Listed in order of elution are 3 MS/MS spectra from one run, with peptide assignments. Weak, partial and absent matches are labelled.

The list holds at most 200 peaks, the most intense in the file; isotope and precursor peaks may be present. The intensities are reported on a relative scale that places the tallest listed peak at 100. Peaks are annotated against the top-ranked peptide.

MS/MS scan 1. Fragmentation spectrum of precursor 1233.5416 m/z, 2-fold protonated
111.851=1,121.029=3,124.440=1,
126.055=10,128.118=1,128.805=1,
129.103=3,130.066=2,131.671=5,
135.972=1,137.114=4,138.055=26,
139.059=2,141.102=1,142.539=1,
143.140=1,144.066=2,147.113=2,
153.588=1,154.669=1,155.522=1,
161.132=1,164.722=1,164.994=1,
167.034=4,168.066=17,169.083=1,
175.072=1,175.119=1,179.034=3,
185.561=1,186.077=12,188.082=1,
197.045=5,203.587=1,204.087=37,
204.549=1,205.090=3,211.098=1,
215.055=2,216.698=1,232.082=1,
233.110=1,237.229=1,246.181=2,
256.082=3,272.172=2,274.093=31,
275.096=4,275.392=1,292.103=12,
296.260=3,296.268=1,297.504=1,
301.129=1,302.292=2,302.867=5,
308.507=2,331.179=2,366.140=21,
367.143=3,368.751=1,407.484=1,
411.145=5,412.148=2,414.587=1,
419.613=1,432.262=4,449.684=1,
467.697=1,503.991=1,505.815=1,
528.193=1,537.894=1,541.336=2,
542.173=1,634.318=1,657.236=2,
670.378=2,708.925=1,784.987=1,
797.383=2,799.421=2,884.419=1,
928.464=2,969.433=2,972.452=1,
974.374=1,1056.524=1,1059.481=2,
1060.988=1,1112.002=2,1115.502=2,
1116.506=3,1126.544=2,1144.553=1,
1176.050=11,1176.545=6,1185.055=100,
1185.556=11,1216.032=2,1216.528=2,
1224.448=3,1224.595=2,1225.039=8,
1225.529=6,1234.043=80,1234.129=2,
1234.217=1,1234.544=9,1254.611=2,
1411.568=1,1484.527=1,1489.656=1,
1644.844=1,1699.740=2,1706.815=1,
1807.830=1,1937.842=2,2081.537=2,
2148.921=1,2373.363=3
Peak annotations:
- y(1)-H2O, 129.103
- y(1), 147.113
- y(2), 246.181
- y(3), 432.262
- b(5), 541.336
- y(5), 634.318
- b(6), 670.378
- y(6), 797.383
- b(7), 799.421
- y(7), 884.419
- b(8), 928.464
- b(9), 1056.524
- y(10), 1115.502
- y(10) 13C, 1116.506
- prec-NH3 2+, 1225.039
Sequence: KVAELEEEQS[Phospho]QGSSSYSDWVK (confidence 80%); alternatively KVAELEEEQSQGS[Phospho]SSYSDWVK (confidence 5%)
Observed mass: 2465.069 Da

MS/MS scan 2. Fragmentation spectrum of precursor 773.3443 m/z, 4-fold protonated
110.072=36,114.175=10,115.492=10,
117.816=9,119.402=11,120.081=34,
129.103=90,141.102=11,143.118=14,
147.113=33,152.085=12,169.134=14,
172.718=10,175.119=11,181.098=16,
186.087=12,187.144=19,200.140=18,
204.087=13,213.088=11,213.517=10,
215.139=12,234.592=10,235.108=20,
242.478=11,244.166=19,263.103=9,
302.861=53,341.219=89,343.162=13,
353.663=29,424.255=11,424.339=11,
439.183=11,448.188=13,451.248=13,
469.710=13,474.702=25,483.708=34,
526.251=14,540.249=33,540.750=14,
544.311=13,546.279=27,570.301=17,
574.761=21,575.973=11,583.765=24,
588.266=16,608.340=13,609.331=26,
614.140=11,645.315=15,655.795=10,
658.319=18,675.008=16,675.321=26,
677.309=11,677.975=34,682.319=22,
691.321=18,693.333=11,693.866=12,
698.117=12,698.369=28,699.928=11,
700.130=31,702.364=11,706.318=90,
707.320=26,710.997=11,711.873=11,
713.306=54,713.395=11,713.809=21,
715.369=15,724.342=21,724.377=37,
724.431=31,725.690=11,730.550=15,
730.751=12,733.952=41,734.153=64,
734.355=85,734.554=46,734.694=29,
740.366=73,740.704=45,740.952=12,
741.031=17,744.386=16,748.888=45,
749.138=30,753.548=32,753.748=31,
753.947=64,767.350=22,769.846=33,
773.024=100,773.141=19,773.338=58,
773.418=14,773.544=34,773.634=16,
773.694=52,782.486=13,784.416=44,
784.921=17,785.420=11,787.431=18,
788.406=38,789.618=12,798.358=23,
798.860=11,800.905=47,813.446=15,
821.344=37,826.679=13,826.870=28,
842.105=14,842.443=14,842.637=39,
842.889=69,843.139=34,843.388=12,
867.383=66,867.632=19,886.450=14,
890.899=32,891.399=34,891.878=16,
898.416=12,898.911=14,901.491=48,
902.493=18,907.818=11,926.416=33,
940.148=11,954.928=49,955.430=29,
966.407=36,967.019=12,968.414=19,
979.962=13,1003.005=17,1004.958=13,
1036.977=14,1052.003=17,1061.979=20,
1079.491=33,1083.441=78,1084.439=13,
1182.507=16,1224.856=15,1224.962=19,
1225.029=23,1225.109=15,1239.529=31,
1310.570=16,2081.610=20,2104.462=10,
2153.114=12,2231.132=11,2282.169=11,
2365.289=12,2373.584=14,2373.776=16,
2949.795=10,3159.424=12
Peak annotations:
- immonium H, 110.072
- immonium F, 120.081
- y(1)-H2O, 129.103
- y(1), 147.113
- y(2), 244.166
- y(3), 341.219
- internal GDLG, 343.162
- y(6) 2+, 353.663
- y(4)-H3PO4, 424.255
- b(8)-H2O 2+, 439.183
- b(8) 2+, 448.188
- b(9)-H2O 2+, 474.702
- b(9) 2+, 483.708
- b(10) 2+, 540.249
- b(10) 2+ 13C, 540.750
- b(11)-H2O 2+, 574.761
- b(11) 2+, 583.765
- y(6)-H3PO4, 608.340
- b(13) 2+, 655.795
- y(6), 706.318
- y(6) 13C, 707.320
- b(14) 2+, 713.306
- b(14) 2+ 13C, 713.809
- b(15) 2+, 769.846
- prec 4+, 773.338
- b(16) 2+, 798.358
- b(16) 2+ 13C, 798.860
- y(7), 821.344
- b(17) 2+, 826.870
- b(18) 2+, 890.899
- b(18) 2+ 13C, 891.399
- b(19) 2+, 926.416
- b(20) 2+, 954.928
- b(20) 2+ 13C, 955.430
- b(9), 966.407
- y(8), 968.414
- b(22) 2+, 1061.979
- b(10), 1079.491
- y(9), 1083.441
- y(9) 13C, 1084.439
- y(10), 1182.507
- y(11), 1239.529
- b(13), 1310.570
Sequence: GSHHPDYTALSSGDLGGQAGVDFDPST[Phospho]PPK (confidence 70%); alternatively GSHHPDYTALSSGDLGGQAGVDFDPS[Phospho]TPPK (confidence 25%)
Observed mass: 3089.348 Da

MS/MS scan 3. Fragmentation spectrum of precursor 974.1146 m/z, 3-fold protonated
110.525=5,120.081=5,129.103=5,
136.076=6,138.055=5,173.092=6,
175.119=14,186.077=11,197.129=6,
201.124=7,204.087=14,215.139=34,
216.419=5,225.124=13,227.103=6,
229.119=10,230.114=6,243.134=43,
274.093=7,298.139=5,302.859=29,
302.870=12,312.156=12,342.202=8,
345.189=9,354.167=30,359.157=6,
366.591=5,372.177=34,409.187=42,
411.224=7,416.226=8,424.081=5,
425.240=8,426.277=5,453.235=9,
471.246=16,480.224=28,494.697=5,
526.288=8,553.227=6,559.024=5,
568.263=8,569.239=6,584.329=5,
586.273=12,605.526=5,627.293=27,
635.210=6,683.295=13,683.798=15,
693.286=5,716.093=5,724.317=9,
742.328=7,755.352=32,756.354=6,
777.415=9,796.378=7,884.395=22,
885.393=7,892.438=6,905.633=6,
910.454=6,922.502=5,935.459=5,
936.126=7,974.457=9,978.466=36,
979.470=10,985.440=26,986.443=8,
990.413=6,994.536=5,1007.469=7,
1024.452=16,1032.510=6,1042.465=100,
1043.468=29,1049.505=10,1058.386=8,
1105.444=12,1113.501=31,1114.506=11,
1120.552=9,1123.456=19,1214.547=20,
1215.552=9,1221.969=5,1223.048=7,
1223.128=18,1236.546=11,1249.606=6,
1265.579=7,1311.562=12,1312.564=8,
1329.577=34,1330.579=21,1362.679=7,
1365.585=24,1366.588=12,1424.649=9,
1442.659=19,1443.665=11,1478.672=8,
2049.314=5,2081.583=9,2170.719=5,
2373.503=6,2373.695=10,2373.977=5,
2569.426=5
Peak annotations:
- immonium F, 120.081
- internal TA, 173.092
- y(1), 175.119
- internal EV-CO, 201.124
- a(2), 215.139
- b(2)-H2O, 225.124
- internal EV, 229.119
- internal TAG, 230.114
- b(2), 243.134
- internal IEV, 342.202
- y(3)-CH4SO, 345.189
- b(3)-H2O, 354.167
- internal TEQ, 359.157
- b(3), 372.177
- y(3), 409.187
- y(4)-CH4SO, 416.226
- b(4)-H2O, 453.235
- b(4), 471.246
- y(4), 480.224
- internal PSVLE, 526.288
- b(5)-H2O, 568.263
- b(5), 586.273
- y(5), 627.293
- b(7)-H3PO4, 742.328
- y(6), 755.352
- y(6) 13C, 756.354
- y(7), 884.395
- y(7) 13C, 885.393
- y(9)-CH4SO, 978.466
- y(9)-CH4SO 13C, 979.470
- y(8), 985.440
- y(8) 13C, 986.443
- y(9)-H2O, 1024.452
- y(19)-NH3 2+, 1032.510
- y(9), 1042.465
- y(9) 13C, 1043.468
- y(10)-CH4SO, 1049.505
- b(10)-H2O, 1105.444
- y(10), 1113.501
- y(10) 13C, 1114.506
- b(10), 1123.456
- y(11), 1214.547
- y(11) 13C, 1215.552
- b(11), 1236.546
- y(12)-CH4SO, 1265.579
- y(12)-H2O, 1311.562
- y(12)-H2O 13C, 1312.564
- y(12), 1329.577
- y(12) 13C, 1330.579
- b(12), 1365.585
- b(12) 13C, 1366.588
- y(13)-H2O, 1424.649
- y(13), 1442.659
- y(13) 13C, 1443.665
- b(13), 1478.672
Sequence: EIEVDSS[Phospho]PSVLEILDTAGTEQFASM[Oxidation]R (confidence 80%); alternatively EIEVDS[Phospho]SPSVLEILDTAGTEQFASM[Oxidation]R (confidence 15%); alternatively EIEVDSSPS[Phospho]VLEILDTAGTEQFASM[Oxidation]R (confidence 5%)
Observed mass: 2919.322 Da

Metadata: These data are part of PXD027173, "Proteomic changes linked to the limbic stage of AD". The sample was obtained from Homo sapiens. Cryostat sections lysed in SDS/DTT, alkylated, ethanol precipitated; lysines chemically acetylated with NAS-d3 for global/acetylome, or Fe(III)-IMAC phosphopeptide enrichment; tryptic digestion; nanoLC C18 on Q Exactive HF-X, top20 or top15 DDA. Sample conditions: material: brain tissue, entorhinal cortex; clinical group: Alzheimer's disease (Braak stage III-IV); extract: Fe(III)-IMAC phosphopeptide enrichment. Digest: trypsin. Fragmentation = HCD.